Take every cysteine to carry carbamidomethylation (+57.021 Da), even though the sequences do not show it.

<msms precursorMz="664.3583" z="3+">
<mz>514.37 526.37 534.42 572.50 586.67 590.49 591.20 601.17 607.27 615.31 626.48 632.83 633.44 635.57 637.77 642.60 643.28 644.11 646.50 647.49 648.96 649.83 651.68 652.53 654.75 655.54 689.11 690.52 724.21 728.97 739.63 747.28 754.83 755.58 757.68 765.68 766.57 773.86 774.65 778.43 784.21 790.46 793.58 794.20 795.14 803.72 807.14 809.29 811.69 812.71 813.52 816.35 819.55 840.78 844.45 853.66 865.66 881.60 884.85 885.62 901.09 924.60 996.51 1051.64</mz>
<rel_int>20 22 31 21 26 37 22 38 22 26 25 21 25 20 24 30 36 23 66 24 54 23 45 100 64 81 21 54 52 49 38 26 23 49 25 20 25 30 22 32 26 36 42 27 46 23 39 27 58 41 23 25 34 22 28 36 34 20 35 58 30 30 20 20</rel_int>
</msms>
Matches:
1) ATLVETPLVFTEETVVDK (prob. 0.90)
PTMs: none; Calculated monoisotopic mass: 1990.0510 Da; Precursor mass error: +1.0 ppm; Matched intensity: 18%; Cleavages seen: 8 of 17; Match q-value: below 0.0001; Source protein: 39S ribosomal protein L9, mitochondrial (CGI_10012755, K1P3R7); Location: 130-147; Taxon: Magallana gigas; Residues whose order the peaks leave open: A1-L3, V4-E5, P7-V9, F10-T11, E13-T14, D17-K18
Fragment matches: 514.37 b_5; 534.42 y_9^2; 615.31 b_6; 651.68 b_12^2; 689.11 y_12^2; 690.52 y_6; 739.63 y_13^2; 766.57 b_14^2; 819.55 y_7; 853.66 y_15^2; 865.66 b_16^2; 924.60 b_9

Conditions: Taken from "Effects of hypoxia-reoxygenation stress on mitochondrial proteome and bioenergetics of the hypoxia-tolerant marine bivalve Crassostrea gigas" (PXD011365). Organism of origin: Magallana gigas. Experimental condition: material: gill mitochondria; extract: phosphoprotein-enriched mitochondrial proteins. Protein cleavage by trypsin. The fragment scans are low resolution (about ±0.5 m/z).